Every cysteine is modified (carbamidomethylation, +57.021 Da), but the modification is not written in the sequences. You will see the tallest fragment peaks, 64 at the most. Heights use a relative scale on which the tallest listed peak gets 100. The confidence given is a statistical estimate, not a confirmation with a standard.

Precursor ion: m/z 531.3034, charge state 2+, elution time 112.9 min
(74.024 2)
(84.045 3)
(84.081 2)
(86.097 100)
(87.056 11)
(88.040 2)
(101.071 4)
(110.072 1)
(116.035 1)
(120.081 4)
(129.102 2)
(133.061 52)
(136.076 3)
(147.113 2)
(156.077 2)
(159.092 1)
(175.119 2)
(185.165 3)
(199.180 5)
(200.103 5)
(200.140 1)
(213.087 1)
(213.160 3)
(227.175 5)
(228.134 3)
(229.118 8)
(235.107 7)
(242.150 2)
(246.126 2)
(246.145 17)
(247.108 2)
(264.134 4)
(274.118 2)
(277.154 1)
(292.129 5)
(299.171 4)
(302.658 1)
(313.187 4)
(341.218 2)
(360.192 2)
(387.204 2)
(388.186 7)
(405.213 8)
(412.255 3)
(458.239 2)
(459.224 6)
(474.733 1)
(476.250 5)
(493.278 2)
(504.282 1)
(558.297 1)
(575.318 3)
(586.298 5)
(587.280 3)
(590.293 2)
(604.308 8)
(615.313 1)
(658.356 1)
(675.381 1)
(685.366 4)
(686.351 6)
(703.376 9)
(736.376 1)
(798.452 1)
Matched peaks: {"133.061": "y1", "246.145": "y2", "292.129": "b2", "405.213": "b3", "476.250": "b4", "604.308": "b5", "703.376": "b6", "116.035": "y1-NH3", "228.134": "y2-H2O", "229.118": "y2-NH3", "341.218": "y3-H2O", "274.118": "b2-H2O", "387.204": "b3-H2O", "388.186": "b3-NH3", "458.239": "b4-H2O", "459.224": "b4-NH3", "586.298": "b5-H2O", "587.280": "b5-NH3", "685.366": "b6-H2O", "686.351": "b6-NH3", "798.452": "b7-H2O", "101.071": "a1", "264.134": "a2", "675.381": "a6", "185.165": "internal-VL-CO", "199.180": "internal-LL-CO", "200.103": "internal-AQ", "213.160": "internal-VL", "227.175": "internal-LL", "277.154": "internal-YI", "299.171": "internal-AQV", "313.187": "internal-IAQ", "412.255": "internal-IAQV", "84.045": "immonium Q-NH3", "86.097": "immonium L/I", "87.056": "immonium N", "136.076": "immonium Y"}
Best match: QYIAQVLLN (confidence 99%)
Mods: none; Molecular formula: C49H80N12O14; Theoretical neutral mass: 1060.5917 Da; Mass error: +0.5 ppm; Share of listed intensity explained: 85%; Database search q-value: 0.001; Precursor neutral mass: 1060.592 Da; Order taken from the database: Q1-Y2

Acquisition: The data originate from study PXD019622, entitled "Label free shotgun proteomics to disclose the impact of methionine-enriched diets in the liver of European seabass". The origin of the sample is Dicentrarchus labrax. Conditions of this sample: material: liver; time: 85 days of feeding. The digesting enzyme was trypsin. The mass spectrometer used for acquisition was Q Exactive.